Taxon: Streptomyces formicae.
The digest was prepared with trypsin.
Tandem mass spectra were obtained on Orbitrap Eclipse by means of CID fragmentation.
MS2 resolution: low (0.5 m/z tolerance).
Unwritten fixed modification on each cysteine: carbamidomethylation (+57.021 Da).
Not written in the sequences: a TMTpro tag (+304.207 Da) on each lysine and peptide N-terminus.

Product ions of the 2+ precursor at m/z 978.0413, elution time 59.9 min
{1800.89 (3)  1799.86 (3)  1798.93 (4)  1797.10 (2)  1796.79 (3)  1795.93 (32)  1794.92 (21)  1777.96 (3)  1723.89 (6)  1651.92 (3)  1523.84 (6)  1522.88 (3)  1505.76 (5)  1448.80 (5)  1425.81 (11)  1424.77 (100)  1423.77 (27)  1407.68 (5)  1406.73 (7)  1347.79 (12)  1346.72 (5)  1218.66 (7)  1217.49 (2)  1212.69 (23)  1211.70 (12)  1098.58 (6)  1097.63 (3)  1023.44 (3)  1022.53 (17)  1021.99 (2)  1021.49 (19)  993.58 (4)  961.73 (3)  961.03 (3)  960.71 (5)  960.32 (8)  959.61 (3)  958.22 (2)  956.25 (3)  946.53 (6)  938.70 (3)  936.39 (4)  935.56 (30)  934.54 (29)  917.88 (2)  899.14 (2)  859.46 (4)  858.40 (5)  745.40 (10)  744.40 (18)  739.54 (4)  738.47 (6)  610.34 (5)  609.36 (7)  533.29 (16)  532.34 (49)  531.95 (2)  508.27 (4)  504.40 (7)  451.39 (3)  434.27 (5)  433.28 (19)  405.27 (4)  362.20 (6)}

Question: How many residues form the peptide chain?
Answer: Residue count: 13.

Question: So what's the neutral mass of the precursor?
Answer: The expression (m/z − 1.00728) × 2 evaluates to 1954.068 Da.

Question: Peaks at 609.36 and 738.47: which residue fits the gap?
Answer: The gap equals 129.11 and corresponds to glutamate (E), which has a residue mass of 129.04.

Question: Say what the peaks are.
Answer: y1 (451.39) | y2 (508.27) | y3 (609.36) | y4 (738.47) | y6 (934.54) | y7 (1097.63) | y8 (1211.70) | y10 (1423.77) | y11 (1522.88) | b1 (362.20) | b2 (433.28) | b3 (532.34) | b5 (744.40) | b6 (858.40) | b7 (1021.49) | b9 (1217.49) | b10 (1346.72) | y10-NH3 (1406.73) | y11-NH3 (1505.76) | a2 (405.27) | a3 (504.40) | a7 (993.58) | b3 13C (533.29) | b5 13C (745.40) | y10-NH3 13C (1407.68)

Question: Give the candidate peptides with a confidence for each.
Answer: GAVPDNYPVETGK
Probability correct: 99%

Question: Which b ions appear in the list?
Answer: b1, b2, b3, b5, b6, b7, b9 and b10.